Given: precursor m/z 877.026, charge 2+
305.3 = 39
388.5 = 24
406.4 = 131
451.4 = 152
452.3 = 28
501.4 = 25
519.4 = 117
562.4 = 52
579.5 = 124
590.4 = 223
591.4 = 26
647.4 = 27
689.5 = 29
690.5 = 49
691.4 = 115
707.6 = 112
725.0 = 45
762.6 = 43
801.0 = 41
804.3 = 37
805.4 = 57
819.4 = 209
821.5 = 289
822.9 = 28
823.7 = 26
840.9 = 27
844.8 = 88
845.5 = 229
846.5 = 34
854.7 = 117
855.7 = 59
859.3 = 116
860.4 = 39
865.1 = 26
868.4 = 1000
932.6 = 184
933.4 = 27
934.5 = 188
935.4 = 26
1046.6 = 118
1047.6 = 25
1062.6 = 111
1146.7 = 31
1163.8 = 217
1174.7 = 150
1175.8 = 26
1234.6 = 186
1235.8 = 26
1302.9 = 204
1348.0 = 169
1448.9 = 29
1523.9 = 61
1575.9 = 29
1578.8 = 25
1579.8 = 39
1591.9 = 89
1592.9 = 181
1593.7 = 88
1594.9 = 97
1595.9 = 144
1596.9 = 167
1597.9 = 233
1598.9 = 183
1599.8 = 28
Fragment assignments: 406.4 (b1), 451.4 (y1), 452.3 (y1 iso1), 501.4 (b2-H2O), 519.4 (b2), 579.5 (y2), 590.4 (b3), 591.4 (b3 iso1), 689.5 (y3-H2O), 690.5 (y3-NH3), 691.4 (b4), 707.6 (y3), 804.3 (y4-NH3), 819.4 (b5), 821.5 (y4), 868.4 (p-H2O 2+), 932.6 (b6), 933.4 (b6 iso1), 934.5 (y5), 935.4 (y5 iso1), 1046.6 (b7), 1047.6 (b7 iso1), 1062.6 (y6), 1163.8 (y7), 1174.7 (b8), 1175.8 (b8 iso1), 1234.6 (y8), 1235.8 (y8 iso1), 1302.9 (b9), 1348.0 (y9)
Interpretation: [TMTpro]-TLATQLNQQK[TMTpro]
Confidence: secure, 99%
Also possible: none found
Modified residues: a TMTpro tag on the N-terminus and a TMTpro tag on K10 | Elemental formula: C64[13C]14H135N17[15N]4O23 | Theoretical neutral mass: 1752.0391 Da | Bonds covered: 9 of 9 | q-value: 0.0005 | Protein: Dystonin (DST, Q03001) | Protein's organism: Homo sapiens | Neutral mass: 1752.037 Da | Order not fixed by the main ion series: none

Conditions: Taxon: Homo sapiens. Sample details: material: cultured cells; health: pancreatic ductal adenocarcinoma (KRAS mutant); extract: total peptides (global proteome); multiplexed conditions: SCH772984 1 uM vs vehicle (DMSO), 1 h and 24 h; fraction: 15. For digestion, trypsin was used. Mass spectrometer: Orbitrap Fusion Lumos. Fragmentation method: CID. Fragment m/z values are accurate only to about 0.5.